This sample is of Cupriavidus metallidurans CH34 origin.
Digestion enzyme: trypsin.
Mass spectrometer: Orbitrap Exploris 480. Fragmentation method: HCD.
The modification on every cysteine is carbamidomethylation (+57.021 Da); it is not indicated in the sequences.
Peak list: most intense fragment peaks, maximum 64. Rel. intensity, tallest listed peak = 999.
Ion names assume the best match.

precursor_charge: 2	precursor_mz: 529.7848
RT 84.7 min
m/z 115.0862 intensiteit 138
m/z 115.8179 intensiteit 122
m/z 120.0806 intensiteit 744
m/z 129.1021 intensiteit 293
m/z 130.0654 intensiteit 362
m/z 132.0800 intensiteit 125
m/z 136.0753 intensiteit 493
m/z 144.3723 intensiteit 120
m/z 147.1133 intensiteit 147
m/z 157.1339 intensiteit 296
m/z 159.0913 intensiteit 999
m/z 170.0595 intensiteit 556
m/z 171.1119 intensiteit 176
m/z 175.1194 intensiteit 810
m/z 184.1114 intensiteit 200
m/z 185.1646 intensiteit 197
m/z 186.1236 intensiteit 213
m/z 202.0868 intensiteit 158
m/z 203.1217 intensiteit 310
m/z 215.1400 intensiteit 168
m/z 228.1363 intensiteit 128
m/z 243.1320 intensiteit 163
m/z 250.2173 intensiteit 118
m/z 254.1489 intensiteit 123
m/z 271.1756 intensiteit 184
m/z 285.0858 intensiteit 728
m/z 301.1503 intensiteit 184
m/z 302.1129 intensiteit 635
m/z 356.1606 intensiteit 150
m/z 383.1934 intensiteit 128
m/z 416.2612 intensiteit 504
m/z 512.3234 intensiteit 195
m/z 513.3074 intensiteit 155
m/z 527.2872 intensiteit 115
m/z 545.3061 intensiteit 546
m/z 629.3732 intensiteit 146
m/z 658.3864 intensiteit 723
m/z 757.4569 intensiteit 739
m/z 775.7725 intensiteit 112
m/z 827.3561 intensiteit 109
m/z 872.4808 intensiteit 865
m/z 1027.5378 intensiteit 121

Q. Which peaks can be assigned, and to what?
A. y1 +R (175.1194), y4 +AGL (416.2612), y5 +E (545.3061), y6 +I (658.3864), y7 +V (757.4569), y8 +D (872.4808), b2 +WD (302.1129), y2-NH3 (271.1756), y5-H2O (527.2872), int. GL (171.1119), int. IE-CO (215.1400), int. IE (243.1320), imm(W) (159.0913)

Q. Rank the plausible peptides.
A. WDVIEAGLR
Certainty: 0.99

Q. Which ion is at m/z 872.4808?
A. The signal at m/z 872.4808 is annotated y8: the last 8 residues (DVIEAGLR), charge 1+.

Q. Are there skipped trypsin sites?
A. Count: 0.